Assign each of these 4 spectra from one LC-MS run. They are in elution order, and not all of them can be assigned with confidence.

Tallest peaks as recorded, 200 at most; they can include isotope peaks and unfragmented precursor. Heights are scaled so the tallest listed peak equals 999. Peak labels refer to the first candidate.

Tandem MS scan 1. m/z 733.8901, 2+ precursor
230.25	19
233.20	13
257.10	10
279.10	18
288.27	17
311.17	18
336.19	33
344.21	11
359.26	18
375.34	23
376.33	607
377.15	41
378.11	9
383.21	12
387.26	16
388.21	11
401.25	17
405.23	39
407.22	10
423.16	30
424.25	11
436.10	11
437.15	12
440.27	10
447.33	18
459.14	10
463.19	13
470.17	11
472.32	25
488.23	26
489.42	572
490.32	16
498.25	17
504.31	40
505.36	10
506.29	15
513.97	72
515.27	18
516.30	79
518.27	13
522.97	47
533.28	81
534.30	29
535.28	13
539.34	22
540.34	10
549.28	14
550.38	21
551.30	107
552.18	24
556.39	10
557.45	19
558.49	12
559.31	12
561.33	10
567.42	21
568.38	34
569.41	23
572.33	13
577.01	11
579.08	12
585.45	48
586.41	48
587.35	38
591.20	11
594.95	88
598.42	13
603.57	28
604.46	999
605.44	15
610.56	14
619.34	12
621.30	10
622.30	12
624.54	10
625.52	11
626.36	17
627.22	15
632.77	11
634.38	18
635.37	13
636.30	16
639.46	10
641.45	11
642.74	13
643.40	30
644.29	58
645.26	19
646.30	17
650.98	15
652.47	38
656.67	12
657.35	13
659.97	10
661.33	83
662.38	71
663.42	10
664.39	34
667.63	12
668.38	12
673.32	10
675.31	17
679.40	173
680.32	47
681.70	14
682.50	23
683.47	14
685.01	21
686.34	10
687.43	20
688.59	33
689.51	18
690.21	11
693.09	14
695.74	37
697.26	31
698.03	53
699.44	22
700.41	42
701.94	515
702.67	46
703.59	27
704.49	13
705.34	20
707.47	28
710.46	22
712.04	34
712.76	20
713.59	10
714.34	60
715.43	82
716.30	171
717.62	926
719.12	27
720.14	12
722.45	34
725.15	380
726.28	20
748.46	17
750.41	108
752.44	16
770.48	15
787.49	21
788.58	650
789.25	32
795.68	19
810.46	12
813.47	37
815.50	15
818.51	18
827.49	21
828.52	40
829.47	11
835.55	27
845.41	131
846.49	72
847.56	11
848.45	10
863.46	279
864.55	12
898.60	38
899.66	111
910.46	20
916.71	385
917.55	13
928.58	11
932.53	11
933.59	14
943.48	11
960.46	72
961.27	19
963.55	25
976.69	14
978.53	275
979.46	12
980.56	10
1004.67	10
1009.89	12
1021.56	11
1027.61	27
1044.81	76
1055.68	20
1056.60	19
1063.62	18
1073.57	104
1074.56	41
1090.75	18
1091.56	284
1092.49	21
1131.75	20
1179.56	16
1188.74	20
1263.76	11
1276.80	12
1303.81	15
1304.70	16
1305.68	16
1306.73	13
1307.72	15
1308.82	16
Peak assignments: 604.46 = y3, 717.62 = y4, 788.58 = y5, 376.33 = y1, 489.42 = y2, 916.71 = y6, 725.15 = precursor-18^2, 1091.56 = b10, 863.46 = b8, 978.53 = b9, 679.40 = b6, 845.41 = b8-18, 899.66 = y6-17, 750.41 = b7, 551.30 = b5, 1073.57 = b10-18, 594.95 = y9^2, 661.33 = b6-18, 533.28 = b5-18, 960.46 = b9-18, 680.32 = b6+i, 377.15 = y1+i, 405.23 = b4-18, 898.60 = y6-18, 652.47 = y10^2, 336.19 = b3, 423.16 = b4, 552.18 = b5+i, 1092.49 = b10+i, 1188.74 = y9, 1131.75 = y8, 961.27 = b9-18+i, 490.32 = y2+i, 605.44 = y3+i, 917.55 = y6+i, 979.46 = b9+i, 864.55 = b8+i, 424.25 = b4+i
Assignment: YDGSQQALDLK[+229.1629] (confident)

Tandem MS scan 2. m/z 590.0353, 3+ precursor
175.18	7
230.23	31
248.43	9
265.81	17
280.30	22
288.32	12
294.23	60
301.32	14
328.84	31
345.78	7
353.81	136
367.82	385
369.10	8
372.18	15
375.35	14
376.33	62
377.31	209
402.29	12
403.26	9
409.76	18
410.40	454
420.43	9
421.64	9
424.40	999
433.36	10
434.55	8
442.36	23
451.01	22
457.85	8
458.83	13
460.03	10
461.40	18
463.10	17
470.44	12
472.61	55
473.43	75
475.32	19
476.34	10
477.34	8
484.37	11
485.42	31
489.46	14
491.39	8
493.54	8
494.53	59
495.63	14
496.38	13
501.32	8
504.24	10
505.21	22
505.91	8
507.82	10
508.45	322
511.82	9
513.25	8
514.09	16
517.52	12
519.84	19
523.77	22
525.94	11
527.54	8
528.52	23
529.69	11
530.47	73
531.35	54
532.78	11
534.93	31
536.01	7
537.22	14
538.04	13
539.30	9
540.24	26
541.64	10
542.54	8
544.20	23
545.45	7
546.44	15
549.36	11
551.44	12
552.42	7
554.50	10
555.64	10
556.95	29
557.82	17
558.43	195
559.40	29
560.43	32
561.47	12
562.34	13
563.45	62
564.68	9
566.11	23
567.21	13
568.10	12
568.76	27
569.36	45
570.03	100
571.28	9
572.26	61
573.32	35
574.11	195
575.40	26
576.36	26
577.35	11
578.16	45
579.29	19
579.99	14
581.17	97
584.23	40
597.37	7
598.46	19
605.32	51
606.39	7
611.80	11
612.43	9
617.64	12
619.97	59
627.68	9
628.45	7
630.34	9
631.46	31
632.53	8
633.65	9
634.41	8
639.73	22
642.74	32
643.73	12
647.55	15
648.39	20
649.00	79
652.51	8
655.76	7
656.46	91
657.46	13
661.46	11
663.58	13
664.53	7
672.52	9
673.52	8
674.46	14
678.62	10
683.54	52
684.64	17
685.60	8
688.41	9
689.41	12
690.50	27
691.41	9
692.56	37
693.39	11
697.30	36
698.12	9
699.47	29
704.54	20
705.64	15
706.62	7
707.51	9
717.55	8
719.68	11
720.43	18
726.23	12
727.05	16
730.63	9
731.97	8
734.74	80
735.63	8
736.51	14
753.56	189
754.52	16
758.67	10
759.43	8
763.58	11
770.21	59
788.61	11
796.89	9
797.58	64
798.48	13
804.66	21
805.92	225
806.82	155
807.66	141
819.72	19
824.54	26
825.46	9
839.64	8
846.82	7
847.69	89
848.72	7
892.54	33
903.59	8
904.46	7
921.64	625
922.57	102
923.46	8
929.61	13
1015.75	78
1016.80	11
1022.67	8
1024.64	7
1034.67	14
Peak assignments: 424.40 = b3^2, 921.64 = y9, 367.82 = b2^2, 508.45 = b5^2, 377.31 = y7^2, 753.56 = y7, 922.57 = y9+i, 656.46 = y6, 847.69 = b3, 734.74 = b2, 649.00 = b8^2, 1015.75 = b5, 797.58 = b11^2, 692.56 = b9^2, 328.84 = y6^2, 556.95 = b6^2, 824.54 = y8, 754.52 = y7+i, 657.46 = y6+i, 1016.80 = b5+i, 825.46 = y8+i, 735.63 = b2+i, 848.72 = b3+i
Assignment: [+229.1629]-K[+229.1629]FIPAPPSSPLR (confident)

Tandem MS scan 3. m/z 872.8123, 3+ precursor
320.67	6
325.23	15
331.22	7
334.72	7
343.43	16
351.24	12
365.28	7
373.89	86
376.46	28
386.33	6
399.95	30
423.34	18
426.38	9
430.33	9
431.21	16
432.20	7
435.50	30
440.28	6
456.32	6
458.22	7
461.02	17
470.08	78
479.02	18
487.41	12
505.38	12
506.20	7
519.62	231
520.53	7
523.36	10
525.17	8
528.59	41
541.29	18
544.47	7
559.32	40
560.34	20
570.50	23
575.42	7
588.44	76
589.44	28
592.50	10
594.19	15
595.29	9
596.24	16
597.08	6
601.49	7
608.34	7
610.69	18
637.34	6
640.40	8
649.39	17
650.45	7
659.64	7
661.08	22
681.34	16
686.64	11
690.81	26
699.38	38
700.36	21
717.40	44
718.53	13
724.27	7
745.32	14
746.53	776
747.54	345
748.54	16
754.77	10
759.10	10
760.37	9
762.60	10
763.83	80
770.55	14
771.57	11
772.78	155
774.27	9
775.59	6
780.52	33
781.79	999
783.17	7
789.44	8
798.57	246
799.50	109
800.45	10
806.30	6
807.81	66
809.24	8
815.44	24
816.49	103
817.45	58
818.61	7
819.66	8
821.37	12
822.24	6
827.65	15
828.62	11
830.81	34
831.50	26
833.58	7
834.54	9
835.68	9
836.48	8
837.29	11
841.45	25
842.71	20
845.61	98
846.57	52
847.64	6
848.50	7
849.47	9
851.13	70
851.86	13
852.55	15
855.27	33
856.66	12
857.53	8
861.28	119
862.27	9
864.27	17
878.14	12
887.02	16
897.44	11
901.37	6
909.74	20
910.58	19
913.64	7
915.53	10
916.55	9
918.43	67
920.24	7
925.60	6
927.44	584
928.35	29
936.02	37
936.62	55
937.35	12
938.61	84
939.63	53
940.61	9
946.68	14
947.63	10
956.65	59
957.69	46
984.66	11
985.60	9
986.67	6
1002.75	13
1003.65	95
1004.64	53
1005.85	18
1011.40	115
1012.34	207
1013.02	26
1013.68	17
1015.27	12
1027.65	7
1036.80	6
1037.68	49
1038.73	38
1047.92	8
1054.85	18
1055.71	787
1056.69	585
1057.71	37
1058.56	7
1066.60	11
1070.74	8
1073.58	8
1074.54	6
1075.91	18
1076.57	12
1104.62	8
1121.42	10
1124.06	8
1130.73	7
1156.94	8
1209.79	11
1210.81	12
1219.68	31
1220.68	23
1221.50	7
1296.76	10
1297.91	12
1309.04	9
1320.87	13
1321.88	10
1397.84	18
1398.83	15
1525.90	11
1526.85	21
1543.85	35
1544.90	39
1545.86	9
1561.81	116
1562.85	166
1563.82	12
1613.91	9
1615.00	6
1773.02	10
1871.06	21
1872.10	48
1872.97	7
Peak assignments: 781.79 = y14^2, 1055.71 = b9, 746.53 = y5, 927.44 = b18-18^2, 747.54 = y5+i, 798.57 = b6, 772.78 = y14-18^2 or y14-17^2, 1561.81 = y14, 799.50 = b6+i, 845.61 = y6, 1003.65 = y8, 373.89 = y5^2, 938.61 = b8-18, 588.44 = b4, 956.65 = b8, 939.63 = b8-18+i, 1004.64 = y8+i, 846.57 = y6+i, 1037.68 = b9-18, 1544.90 = y14-17, 1038.73 = b9-18+i, 699.38 = b13^2, 936.02 = b18^2, 1543.85 = y14-18, 780.52 = b6-18, 1219.68 = y10, 376.46 = y1, 589.44 = b4+i, 1013.02 = b20^2, 570.50 = b4-18, 1220.68 = y10+i, 661.08 = y11^2, 1871.06 = b18, 1545.86 = y14-17+i
Assignment: [+229.1629]-TVGTPIASVPGSTN[+0.9840]TGTVPGSEK[+229.1629] (probable)

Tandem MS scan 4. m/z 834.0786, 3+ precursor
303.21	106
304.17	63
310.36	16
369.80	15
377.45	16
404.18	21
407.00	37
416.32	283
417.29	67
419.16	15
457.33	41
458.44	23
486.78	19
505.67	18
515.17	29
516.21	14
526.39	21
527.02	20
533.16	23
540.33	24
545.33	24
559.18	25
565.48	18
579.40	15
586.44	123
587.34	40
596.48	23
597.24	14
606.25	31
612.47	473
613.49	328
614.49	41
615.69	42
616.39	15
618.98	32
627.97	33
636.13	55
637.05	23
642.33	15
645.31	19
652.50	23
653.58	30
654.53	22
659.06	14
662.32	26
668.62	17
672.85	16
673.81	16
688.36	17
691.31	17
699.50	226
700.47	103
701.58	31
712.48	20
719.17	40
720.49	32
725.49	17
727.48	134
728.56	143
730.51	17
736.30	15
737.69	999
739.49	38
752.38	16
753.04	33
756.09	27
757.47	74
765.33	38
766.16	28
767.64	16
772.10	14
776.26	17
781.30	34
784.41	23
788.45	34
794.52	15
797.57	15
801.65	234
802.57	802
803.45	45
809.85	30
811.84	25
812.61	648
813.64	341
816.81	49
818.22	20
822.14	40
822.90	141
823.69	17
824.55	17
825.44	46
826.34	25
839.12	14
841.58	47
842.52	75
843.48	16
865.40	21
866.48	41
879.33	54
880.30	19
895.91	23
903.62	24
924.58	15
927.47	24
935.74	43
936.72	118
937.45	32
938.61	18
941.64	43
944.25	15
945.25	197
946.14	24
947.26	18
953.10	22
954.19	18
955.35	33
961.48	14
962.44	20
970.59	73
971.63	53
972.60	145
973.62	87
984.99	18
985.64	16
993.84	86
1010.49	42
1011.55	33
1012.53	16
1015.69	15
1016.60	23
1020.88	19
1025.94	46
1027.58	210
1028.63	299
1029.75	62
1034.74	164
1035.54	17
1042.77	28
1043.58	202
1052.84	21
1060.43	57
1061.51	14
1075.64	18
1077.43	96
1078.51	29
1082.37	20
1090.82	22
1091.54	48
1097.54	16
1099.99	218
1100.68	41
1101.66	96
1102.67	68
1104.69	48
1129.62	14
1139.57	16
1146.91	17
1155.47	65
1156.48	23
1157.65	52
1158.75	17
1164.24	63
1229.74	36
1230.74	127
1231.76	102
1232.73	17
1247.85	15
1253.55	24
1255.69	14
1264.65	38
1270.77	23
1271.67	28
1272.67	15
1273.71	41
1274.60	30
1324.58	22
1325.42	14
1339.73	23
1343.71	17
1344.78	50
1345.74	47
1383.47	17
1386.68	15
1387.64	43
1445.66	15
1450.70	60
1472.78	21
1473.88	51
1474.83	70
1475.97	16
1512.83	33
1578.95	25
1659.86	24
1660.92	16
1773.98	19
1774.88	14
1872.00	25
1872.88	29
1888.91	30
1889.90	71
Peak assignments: 737.69 = b10^2, 812.61 = b5, 612.47 = y5, 813.64 = b5+i, 416.32 = y3, 699.50 = b4, 1099.99 = b17^2, 1027.58 = y9, 945.25 = b14^2, 972.60 = b6, 728.56 = b10-18^2, 727.48 = y6, 586.44 = b3, 303.21 = y2, 700.47 = b4+i, 973.62 = b6+i, 993.84 = b15^2, 970.59 = y8, 417.29 = y3+i, 971.63 = y8+i, 1473.88 = b10, 1344.78 = b9, 841.58 = y7, 1345.74 = b9+i, 1100.68 = b7, 457.33 = b2, 587.34 = b3+i, 1229.74 = b8, 1512.83 = b11-18, 1888.91 = b14, 1271.67 = y11, 1659.86 = b12, 1660.92 = b12+i, 1272.67 = y11+i
Assignment: [+229.1629]-NIELIC[+57.0215]QEN[+0.9840]EGENDPVLQR (possible); or [+229.1629]-NIELIC[+57.0215]Q[+0.9840]ENEGENDPVLQR (unlikely); or [+229.1629]-NIELIC[+57.0215]QENEGEN[+0.9840]DPVLQR (unlikely)
Positional isomers that this scan does not fully resolve.

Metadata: The sample material stems from Homo sapiens. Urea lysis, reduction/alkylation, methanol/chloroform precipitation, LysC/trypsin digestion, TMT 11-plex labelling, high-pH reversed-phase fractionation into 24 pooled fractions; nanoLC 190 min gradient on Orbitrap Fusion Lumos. Conditions of this sample: run type: fraction series; strain: Jurkat; material: cells; health: T-cell acute lymphoblastic leukemia cell line; time: 4 hours; tmt channels: vehicle (DMSO) x3, ALV1 1 µM, ALV2 1 µM; fraction: 20. Digestion protease: trypsin. How were the spectra acquired? On Orbitrap Fusion Lumos, using CID. Fragment tolerance: 0.5 m/z.